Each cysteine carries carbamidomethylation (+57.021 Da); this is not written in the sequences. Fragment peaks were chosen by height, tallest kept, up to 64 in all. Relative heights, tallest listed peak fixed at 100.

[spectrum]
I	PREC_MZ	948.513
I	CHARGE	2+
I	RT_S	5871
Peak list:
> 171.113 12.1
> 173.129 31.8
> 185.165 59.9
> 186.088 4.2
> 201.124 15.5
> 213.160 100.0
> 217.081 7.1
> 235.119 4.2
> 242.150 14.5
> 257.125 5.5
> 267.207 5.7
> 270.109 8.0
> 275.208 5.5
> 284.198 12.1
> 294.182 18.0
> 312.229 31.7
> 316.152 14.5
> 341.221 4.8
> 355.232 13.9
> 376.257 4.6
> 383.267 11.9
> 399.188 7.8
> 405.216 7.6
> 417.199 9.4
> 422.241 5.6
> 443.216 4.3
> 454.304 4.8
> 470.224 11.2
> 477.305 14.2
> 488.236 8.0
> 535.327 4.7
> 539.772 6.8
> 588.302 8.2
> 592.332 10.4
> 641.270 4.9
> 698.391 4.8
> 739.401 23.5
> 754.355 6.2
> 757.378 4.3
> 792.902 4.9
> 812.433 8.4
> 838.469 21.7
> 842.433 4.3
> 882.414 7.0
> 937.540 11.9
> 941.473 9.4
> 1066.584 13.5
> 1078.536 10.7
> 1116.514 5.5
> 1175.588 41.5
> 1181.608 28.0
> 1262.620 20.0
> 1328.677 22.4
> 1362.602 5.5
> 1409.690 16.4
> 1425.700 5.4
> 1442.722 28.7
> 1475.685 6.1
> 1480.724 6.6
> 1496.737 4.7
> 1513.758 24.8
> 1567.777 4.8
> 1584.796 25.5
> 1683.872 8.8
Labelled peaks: {"y2": 275.208, "y3": 376.257, "y4": 477.305, "y5": 592.332, "y6": 739.401, "y7": 838.469, "y8": 937.540, "y9": 1066.584, "y10": 1181.608, "y11": 1328.677, "y12": 1442.722, "y13": 1513.758, "y13(2+)": 757.378, "y14": 1584.796, "y14(2+)": 792.902, "y15": 1683.872, "y15(2+)": 842.433, "b2": 213.160, "b3": 312.229, "b4": 383.267, "b5": 454.304, "y12-17": 1425.700, "y13-17": 1496.737, "y14-17": 1567.777, "b7-17": 698.391, "b8-18": 812.433, "b9-18": 941.473, "a2": 185.165, "int VA": 171.113, "int AN": 186.088, "int DT": 217.081, "int VAA": 242.150, "int AAN": 257.125, "int LVA": 284.198, "int LVAA": 355.232, "int DEVV": 443.216}
Top candidate: VLVAANFDEVVFDTTKK
Conf.: 0.99
Matched intensity: 66%
Bond coverage: 14 of 16
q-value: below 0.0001
Observed mass: 1895.011 Da

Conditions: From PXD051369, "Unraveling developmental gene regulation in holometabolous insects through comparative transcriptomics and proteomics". Sample species: Bombyx mori. Protein cleavage by trypsin. MS2 spectra: HCD, acquired on Orbitrap Exploris 480.